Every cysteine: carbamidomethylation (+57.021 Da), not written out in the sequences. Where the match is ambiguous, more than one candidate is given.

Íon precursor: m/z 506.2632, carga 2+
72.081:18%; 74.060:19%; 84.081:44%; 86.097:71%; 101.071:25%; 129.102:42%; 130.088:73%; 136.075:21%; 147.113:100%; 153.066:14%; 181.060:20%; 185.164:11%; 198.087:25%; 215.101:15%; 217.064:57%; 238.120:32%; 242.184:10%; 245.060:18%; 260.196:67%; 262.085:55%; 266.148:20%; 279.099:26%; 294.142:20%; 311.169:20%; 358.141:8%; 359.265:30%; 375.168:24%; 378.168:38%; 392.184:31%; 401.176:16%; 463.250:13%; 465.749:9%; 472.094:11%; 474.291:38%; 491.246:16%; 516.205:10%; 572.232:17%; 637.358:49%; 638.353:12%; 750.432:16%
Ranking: {"M[Oxidation]NLYDVIK": 0.99}
Mods: oxidation on M1; Bond coverage: 6 of 7; From protein: Large ribosomal subunit protein uL23 (rplW, Q97SV3); Neutral mass: 1010.512 Da; Stretches of unproven order: M1-N2
Peak labels:
ion	m/z
y1	147.113
y2	260.196
y3	359.265
y4	474.291
y5	637.358
y6	750.432
b2	262.085
b3	375.168
y1-H2O	129.102
y2-H2O	242.184
b2-CH4SO	198.087
b2-NH3	245.060
b3-CH4SO	311.169
b3-NH3	358.141
int. DV	215.101
int. YD	279.099
int. YDV	378.168
int. LYD	392.184
int. LYDV	491.246
immonium V	72.081
immonium K-NH3	84.081
immonium L/I	86.097
immonium Y	136.075

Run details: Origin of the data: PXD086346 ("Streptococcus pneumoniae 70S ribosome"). Sampled organism(s): Streptococcus pneumoniae TIGR4. Conditions of this sample: strain: TIGR4; material: purified 70S ribosome; extract: in-gel trypsin digest, three gel slices. The protease used was trypsin. The mass spectrometer used for acquisition was Q Exactive HF.